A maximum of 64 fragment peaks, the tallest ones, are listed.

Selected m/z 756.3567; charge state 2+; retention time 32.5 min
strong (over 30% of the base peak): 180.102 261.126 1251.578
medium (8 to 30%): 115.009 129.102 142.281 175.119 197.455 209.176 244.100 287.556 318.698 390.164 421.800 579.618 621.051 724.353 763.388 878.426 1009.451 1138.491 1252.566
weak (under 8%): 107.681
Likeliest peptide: LM[+15.9949]IEMDGTENKSK
Probability: 90%
Not ruled out: nothing close
Modified residues: oxidation on M2
Monoisotopic mass: 1510.7007 Da
Precursor error: -1.2 ppm
Explained intensity: 46%
From protein: Alpha-enolase (ENO1, P06733)
Species: Homo sapiens
Residues the ladder does not order: L1-M2, G7-K13
Interpreted peaks:
763.388  y7
878.426  y8
1009.451  y9
1138.491  y10
1251.578  y11
261.126  b2
129.102  y1-H2O
724.353  precursor-CH4SO^2
390.164  internal M[+15.9949]IE

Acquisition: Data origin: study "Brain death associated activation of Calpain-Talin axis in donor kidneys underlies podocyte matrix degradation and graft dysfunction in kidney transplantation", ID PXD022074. Source organism: Homo sapiens. Conditions of this sample: run type: fraction series; material: kidney cortex biopsy, pooled; fraction: gel slice 14. Proteins were cut into peptides with trypsin. MS used: Q Exactive HF.